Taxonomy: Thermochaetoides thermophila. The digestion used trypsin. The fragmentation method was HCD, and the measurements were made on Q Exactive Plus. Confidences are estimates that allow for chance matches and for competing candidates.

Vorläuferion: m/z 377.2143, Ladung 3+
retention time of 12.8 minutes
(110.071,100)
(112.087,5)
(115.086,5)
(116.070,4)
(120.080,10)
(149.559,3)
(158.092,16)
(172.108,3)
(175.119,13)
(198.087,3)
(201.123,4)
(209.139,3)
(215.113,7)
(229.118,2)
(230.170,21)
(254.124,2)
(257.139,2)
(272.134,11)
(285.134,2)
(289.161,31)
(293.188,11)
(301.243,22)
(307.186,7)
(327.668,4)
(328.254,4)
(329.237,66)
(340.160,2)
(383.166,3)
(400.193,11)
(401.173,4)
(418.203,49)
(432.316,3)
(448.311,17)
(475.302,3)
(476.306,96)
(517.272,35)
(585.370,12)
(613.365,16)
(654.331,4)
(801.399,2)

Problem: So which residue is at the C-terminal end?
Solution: Arginine [R].

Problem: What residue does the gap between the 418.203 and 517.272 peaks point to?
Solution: The separation is 99.069, consistent with valine (V) at residue mass 99.068.

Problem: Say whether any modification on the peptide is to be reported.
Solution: Yes. Modification entry: a TMT 6/10/11-plex tag on the N-terminus.

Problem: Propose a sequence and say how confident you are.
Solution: [TMT6plex]-VFHVEGGR (prob. 0.99)

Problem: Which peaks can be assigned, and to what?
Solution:
mz,ion
110.071,immonium H
112.087,immonium R-NH3
120.080,immonium F
158.092,y1-NH3
175.119,y1
201.123,internal VE-CO
215.113,y2-NH3
229.118,internal VE
230.170,intact tag
257.139,internal FH-CO
272.134,y3-NH3
285.134,internal FH
289.161,y3
301.243,a1
307.186,b3++
327.668,y6++
329.237,b1
400.193,y4-H2O
401.173,y4-NH3
418.203,y4
448.311,a2
476.306,b2
517.272,y5
585.370,a3
613.365,b3
654.331,y6
801.399,y7

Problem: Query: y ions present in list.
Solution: y1, y3, y4, y5, y6 and y7.

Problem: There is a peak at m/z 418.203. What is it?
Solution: m/z: 418.203 | Ion: y4 | Description: the last 4 residues (EGGR), charge 1+

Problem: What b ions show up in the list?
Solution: b1, b2 and b3.